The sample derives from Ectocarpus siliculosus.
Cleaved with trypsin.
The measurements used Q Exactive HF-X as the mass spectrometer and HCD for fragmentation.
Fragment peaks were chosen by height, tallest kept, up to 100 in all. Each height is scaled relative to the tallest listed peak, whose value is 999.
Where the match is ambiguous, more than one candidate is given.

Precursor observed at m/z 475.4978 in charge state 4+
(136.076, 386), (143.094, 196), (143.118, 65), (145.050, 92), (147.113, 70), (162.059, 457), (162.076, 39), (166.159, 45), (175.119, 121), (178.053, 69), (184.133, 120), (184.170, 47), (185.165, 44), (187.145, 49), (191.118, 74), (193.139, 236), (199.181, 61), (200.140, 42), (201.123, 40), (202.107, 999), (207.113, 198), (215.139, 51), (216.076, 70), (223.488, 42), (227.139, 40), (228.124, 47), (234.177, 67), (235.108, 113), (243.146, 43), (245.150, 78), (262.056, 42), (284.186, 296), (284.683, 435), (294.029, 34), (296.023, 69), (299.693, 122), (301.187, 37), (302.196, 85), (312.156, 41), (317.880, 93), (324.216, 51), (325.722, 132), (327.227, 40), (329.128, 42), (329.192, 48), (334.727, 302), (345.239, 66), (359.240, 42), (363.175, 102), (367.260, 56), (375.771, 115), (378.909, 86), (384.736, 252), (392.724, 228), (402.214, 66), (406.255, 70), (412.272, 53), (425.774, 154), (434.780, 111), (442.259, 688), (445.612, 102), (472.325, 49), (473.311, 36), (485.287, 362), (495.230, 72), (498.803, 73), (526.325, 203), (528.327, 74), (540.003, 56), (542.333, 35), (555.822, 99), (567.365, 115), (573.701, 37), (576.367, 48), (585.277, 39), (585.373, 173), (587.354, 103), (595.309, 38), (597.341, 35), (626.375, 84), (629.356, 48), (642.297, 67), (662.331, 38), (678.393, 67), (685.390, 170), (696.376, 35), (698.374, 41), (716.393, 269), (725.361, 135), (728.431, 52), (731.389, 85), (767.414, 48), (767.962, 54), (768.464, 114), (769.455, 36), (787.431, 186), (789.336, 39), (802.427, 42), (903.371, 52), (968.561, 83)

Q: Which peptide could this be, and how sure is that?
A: GSNHVFM(+15.99)NIVADRLPGR
Certainty: 0.99
Competing matches: nothing close

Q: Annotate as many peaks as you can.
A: 175.119 (y1), 299.693 (y5²⁺), 329.192 (y3), 392.724 (y7²⁺), 442.259 (y8²⁺), 495.230 (b5), 498.803 (y9²⁺), 555.822 (y10²⁺), 585.277 (b11-NH3²⁺), 642.297 (b6), 696.376 (y6-NH3), 767.414 (y7-NH3), 789.336 (b7), 903.371 (b8)

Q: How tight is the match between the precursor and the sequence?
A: Computed m/z 475.4968, giving +2.1 ppm error.

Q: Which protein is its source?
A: N-acetyl-gamma-glutamyl-phosphate reductase (NAG-PR, D8LSF8), residues 298 to 314.

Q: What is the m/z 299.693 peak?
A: At m/z 299.693: y5²⁺, corresponding to the last 5 residues (RLPGR), charge 2+.

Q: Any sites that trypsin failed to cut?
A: 1 (after R13).